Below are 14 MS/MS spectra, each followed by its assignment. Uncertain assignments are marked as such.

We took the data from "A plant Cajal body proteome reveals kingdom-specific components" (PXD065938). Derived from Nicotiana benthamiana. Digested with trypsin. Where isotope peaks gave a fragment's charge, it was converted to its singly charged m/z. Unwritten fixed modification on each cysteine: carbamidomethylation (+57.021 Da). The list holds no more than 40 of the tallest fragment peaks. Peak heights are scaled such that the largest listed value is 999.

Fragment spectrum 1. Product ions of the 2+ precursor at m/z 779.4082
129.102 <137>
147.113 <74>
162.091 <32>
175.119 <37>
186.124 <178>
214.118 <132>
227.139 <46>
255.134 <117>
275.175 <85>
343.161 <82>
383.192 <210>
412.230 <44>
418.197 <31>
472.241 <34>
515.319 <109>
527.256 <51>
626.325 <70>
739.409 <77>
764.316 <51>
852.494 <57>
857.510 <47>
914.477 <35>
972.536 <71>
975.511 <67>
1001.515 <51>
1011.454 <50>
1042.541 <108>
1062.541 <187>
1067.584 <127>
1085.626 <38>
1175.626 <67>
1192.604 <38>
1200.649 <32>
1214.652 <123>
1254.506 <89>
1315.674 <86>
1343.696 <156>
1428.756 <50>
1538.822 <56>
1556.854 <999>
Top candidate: NVEFSQLIVDHQK picked at isotope +1 (confidence 99%)
Identified fragments: 186.124: a2+ | 1343.696: y11+ | 129.102: y1-H2O+ | 214.118: b2+ | 1067.584: y9+ | 1214.652: y10+ | 275.175: y2+ | 343.161: b3+ | 739.409: y6+ | 147.113: y1+ | 626.325: y5+ | 852.494: y7+ | 527.256: y4+ | 412.230: y3+

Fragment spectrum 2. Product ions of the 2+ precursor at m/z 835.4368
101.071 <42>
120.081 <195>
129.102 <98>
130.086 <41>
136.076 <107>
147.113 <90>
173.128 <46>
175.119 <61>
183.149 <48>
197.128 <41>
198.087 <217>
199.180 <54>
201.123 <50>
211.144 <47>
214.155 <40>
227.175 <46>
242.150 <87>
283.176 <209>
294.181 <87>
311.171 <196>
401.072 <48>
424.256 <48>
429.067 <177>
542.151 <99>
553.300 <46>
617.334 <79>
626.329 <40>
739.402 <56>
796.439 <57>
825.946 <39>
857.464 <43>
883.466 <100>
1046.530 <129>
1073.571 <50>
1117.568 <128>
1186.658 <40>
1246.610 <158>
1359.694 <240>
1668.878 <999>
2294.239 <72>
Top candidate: (+26.02)-NGILEAYSGIFQGFK (confidence 85%) / anything else (confidence 15%)
Identified fragments: 1359.694: y12+ | 198.087: b2+ | 283.176: a3+ | 311.171: b3+ | 120.081: imm F | 1246.610: y11+ | 1046.530: y9+ | 1117.568: y10+ | 136.076: imm Y | 883.466: y8+ | 129.102: y1-H2O+ | 147.113: y1+ | 294.181: y2+ | 796.439: y7+ | 199.180: int(IL-CO) | 424.256: b4+ | 227.175: int(IL) | 553.300: b5+ | 101.071: imm Q | 130.086: y1-NH3+ | 626.329: y5+

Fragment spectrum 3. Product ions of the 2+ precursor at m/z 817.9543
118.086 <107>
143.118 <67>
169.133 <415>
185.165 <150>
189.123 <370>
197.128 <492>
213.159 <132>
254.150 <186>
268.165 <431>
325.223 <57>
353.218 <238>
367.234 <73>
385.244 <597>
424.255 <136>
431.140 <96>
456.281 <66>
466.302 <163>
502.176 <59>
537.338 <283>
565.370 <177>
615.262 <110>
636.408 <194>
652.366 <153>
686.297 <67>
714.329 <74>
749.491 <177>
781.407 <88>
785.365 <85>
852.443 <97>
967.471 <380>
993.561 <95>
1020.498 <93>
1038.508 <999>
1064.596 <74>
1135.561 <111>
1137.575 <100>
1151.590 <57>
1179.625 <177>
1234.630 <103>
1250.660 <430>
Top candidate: VLPGVVALDEADAPVAV (confidence 75%) / anything else (confidence 25%)
Identified fragments: 385.244: y4+ | 268.165: int(LPG) | 1250.660: b13+ | 189.123: y2+ | 537.338: int(PGVVAL) | 353.218: int(PGVV) | 636.408: b7+ | 254.150: int(PGV) | 565.370: b6+ | 749.491: b8+ | 1179.625: b12+ | 466.302: b5+ | 185.165: a2+ | 424.255: int(PGVVA) | 213.159: b2+ | 118.086: y1+ | 431.140: int(DEAD) | 993.561: b10+ | 1064.596: b11+ | 367.234: b4+ | 456.281: y5+ | 1151.590: y12-H2O+

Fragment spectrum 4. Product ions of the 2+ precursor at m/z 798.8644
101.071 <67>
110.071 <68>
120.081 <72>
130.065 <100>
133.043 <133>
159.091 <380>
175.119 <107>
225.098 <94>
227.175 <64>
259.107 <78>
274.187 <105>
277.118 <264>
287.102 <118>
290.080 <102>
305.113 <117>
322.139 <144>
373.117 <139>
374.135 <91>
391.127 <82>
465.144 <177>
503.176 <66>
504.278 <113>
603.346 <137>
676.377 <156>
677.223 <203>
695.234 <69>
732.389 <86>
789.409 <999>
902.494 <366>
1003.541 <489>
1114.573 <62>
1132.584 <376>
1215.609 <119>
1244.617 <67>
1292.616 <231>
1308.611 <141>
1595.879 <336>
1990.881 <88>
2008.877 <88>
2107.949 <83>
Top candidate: (+42.01)-DFCETIGEVTEVR (confidence 80%) / anything else (confidence 20%)
Identified fragments: 789.409: y7+ | 1003.541: y9+ | 1132.584: y10+ | 902.494: y8+ | 277.118: a2+ | 1292.616: y11+ | 677.223: b5-H2O+ | 465.144: b3+ | 373.117: int(CET-H2O) | 603.346: y5+ | 133.043: imm C(cam) | 287.102: b2-H2O+ | 305.113: b2+ | 504.278: y4+ | 175.119: y1+ | 274.187: y2+ | 290.080: int(CE) | 732.389: y6+ | 391.127: int(CET) | 120.081: imm F | 695.234: b5+ | 1114.573: y10-H2O+

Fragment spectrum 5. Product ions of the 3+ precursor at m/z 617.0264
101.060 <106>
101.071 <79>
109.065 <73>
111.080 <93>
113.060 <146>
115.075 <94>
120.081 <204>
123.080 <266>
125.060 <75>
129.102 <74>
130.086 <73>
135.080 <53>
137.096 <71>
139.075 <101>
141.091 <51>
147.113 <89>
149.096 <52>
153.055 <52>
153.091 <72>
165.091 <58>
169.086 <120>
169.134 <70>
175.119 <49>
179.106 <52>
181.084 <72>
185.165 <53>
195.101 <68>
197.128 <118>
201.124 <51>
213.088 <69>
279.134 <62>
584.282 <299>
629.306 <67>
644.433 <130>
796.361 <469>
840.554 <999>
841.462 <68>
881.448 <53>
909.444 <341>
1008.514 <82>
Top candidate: HGEFIPDIVPVLISALK picked at isotope +1 (confidence 90%)
Identified fragments: 840.554: y8+ | 796.361: b7+ | 909.444: b8+ | 584.282: b5+ | 120.081: imm F | 644.433: y6+ | 197.128: int(VP) | 147.113: y1+ | 1008.514: b9+ | 129.102: y1-H2O+ | 130.086: y1-NH3+ | 169.134: int(VP-CO) | 213.088: int(PD) | 881.448: a8+ | 201.124: y4-NH3++

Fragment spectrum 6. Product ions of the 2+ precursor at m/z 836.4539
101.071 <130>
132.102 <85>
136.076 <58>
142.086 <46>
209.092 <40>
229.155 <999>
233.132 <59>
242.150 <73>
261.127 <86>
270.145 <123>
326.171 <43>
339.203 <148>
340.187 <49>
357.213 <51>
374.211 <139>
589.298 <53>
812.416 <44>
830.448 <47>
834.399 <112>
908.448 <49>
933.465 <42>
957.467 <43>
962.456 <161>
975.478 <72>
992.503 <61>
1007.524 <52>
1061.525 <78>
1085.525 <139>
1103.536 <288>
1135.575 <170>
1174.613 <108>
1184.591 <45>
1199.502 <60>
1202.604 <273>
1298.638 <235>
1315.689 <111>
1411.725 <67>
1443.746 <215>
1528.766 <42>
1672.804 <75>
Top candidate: none found

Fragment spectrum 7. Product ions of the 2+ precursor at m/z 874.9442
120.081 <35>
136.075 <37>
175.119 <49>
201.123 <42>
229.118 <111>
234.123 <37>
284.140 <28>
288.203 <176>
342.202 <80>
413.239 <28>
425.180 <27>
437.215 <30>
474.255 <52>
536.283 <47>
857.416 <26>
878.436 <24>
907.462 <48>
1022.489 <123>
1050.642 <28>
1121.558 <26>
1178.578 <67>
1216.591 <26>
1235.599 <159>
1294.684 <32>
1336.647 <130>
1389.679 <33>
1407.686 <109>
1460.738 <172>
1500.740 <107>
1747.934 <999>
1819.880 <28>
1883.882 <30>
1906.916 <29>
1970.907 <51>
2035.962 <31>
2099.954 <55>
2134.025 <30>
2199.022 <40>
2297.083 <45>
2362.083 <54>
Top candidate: DLIATGGVDSNAVVFDR (confidence 60%) / DIIATGGVDSNAVVFDR (confidence 35%)
Identified fragments, assuming the first: 1235.599: y12+ | 1336.647: y13+ | 1022.489: y9+ | 229.118: b2+ | 1407.686: y14+ | 342.202: b3+ | 1178.578: y11+ | 175.119: y1+ | 907.462: y8+ | 536.283: y4+ | 201.123: a2+ | 120.081: imm F | 1389.679: y14-H2O+ | 437.215: y3+ | 413.239: b4+ | 1121.558: y10+

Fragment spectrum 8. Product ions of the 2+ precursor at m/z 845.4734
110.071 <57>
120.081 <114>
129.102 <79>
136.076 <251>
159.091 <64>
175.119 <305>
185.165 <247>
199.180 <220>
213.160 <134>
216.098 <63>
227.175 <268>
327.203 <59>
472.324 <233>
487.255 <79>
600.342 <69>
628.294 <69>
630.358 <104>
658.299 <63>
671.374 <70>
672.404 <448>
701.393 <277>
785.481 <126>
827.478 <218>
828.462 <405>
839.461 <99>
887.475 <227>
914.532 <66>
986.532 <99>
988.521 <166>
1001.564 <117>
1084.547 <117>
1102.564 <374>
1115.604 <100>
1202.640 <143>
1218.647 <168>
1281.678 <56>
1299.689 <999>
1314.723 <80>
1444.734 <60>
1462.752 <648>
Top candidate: IIYPSNSEIPLSSLR picked at isotope +1 (confidence 90%)
Identified fragments: 1299.689: y12+ | 1462.752: y13+ | 672.404: y6+ | 175.119: y1+ | 227.175: b2+ | 136.076: imm Y | 199.180: a2+ | 1202.640: y11+ | 785.481: y7+ | 1001.564: y9+ | 1115.604: y10+ | 628.294: int(PSNSEI) | 914.532: y8+ | 1444.734: y13-H2O+ | 1281.678: y12-H2O+

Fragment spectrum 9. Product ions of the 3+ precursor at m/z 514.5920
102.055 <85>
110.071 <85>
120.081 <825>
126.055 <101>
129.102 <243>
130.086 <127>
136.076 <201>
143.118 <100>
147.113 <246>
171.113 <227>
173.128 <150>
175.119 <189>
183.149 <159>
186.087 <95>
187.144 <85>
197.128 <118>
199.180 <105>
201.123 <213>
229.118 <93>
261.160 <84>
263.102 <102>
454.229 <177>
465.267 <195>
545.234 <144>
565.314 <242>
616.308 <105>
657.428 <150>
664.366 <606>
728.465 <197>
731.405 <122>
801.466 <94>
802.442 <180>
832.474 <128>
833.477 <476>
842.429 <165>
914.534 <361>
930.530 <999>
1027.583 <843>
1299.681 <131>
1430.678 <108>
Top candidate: (+42.01)-KYPGGAFDPLGYSK (confidence 35%) / anything else (confidence 65%)
Identified fragments: 120.081: imm F | 664.366: y6+ | 147.113: y1+ | 129.102: y1-H2O+ | 171.113: b1+ | 136.076: imm Y | 454.229: y4+ | 545.234: int(PGGAFD) | 130.086: y1-NH3+ | 616.308: b6+ | 143.118: a1+ | 186.087: int(GGA)

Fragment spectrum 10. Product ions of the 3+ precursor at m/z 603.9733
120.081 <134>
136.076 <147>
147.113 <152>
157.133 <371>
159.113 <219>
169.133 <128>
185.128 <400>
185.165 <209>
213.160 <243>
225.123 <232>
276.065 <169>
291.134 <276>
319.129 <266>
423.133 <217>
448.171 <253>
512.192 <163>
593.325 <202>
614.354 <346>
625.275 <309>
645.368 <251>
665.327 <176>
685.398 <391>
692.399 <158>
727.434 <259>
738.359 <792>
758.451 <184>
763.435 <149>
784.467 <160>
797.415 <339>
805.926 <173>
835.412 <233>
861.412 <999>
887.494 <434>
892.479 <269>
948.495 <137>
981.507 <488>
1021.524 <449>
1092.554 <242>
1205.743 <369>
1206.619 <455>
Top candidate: CVDHILPLPENM(+15.99)QVK picked at isotope +1 (confidence 85%) / anything else (confidence 15%)
Identified fragments: 861.412: y7+ | 738.359: b6+ | 797.415: y7-CH4SO+ | 625.275: b5+ | 835.412: b7+ | 512.192: b4+ | 147.113: y1+ | 948.495: b8+

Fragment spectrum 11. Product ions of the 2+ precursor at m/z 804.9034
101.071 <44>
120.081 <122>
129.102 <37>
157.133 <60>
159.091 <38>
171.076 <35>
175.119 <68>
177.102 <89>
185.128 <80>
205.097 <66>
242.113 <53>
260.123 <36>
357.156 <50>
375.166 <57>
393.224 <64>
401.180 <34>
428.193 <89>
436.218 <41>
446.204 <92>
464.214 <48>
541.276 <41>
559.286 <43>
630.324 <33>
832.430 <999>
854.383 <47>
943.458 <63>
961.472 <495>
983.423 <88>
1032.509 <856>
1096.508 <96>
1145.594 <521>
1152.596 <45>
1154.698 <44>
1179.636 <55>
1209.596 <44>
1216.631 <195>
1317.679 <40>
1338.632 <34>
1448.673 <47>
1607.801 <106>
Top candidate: GFSTALAEPLNDAFR (confidence 75%) / anything else (confidence 25%)
Identified fragments: 832.430: y7+ | 1032.509: y9+ | 1145.594: y10+ | 961.472: y8+ | 1216.631: y11+ | 120.081: imm F | 446.204: b5-H2O+ | 177.102: a2+ | 185.128: int(AL) | 175.119: y1+ | 205.097: b2+ | 393.224: y3+ | 943.458: y8-H2O+ | 157.133: int(AL-CO) | 375.166: b4-H2O+ | 242.113: int(STA-H2O) | 464.214: b5+ | 559.286: b6-H2O+ | 436.218: a5+ | 1317.679: y12+ | 260.123: int(STA) | 630.324: b7-H2O+

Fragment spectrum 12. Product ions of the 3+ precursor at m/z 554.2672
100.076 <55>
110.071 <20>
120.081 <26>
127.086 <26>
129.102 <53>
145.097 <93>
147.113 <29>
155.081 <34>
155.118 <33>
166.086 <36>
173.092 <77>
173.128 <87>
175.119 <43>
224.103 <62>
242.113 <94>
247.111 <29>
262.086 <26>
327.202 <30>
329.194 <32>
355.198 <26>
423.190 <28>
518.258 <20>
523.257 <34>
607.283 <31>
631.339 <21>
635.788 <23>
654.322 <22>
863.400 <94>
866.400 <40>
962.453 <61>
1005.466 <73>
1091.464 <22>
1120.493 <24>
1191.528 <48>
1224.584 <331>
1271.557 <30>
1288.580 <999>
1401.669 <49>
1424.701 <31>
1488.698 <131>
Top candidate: ATSIPADDRVPDM(+15.99)EK (confidence 99%)
Identified fragments: 1288.580: y11+ | 1224.584: y11-CH4SO+ | 1488.698: y13+ | 242.113: b3-H2O+ | 145.097: a2+ | 173.092: b2+ | 1005.466: y8+ | 129.102: y1-H2O+ | 1401.669: y12+ | 1191.528: y10+ | 155.081: b2-H2O+ | 1424.701: y13-CH4SO+ | 1271.557: y11-NH3+ | 147.113: y1+ | 423.190: y3+ | 355.198: b4-H2O+ | 1120.493: y9+ | 635.788: y11-H2O++ | 654.322: int(PADDRV)

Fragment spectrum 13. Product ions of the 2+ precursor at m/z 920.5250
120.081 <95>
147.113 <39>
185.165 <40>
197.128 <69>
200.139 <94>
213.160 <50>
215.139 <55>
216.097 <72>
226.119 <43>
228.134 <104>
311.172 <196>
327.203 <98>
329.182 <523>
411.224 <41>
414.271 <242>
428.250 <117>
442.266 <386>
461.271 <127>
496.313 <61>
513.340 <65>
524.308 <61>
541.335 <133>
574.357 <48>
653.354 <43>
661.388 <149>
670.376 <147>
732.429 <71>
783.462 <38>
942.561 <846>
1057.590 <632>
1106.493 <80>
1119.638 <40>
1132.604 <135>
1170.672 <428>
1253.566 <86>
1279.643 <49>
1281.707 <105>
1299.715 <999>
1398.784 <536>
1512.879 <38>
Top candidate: LTNLVEIDPLASLSNLK (confidence 75%) / anything else (confidence 25%)
Identified fragments: 1299.715: y12+ | 942.561: y9+ | 1057.590: y10+ | 1398.784: y13+ | 329.182: b3+ | 1170.672: y11+ | 442.266: b4+ | 414.271: a4+ | 311.172: b3-H2O+ | 661.388: y6+ | 670.376: b6+ | 541.335: b5+ | 461.271: y4+ | 428.250: int(TNLV) | 1281.707: y12-H2O+ | 228.134: int(NL) | 327.203: int(NLV) | 200.139: int(NL-CO) | 216.097: int(TN) | 732.429: y7+ | 197.128: b2-H2O+ | 513.340: a5+ | 524.308: b5-NH3+ | 215.139: b2+ | 213.160: int(LV) | 574.357: y5+ | 653.354: b6-NH3+ | 185.165: int(LV-CO) | 147.113: y1+ | 783.462: b7+

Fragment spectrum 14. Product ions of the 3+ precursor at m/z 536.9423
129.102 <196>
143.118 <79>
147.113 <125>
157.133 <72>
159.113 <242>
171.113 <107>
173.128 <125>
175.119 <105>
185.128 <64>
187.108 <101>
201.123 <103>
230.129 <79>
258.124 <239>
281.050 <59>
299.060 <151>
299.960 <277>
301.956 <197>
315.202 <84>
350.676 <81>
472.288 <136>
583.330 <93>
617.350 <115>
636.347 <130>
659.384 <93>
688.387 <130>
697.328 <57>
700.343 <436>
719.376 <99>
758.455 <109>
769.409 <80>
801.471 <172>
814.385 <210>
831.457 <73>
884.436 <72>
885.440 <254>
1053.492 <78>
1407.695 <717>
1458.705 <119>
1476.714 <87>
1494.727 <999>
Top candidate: unidentified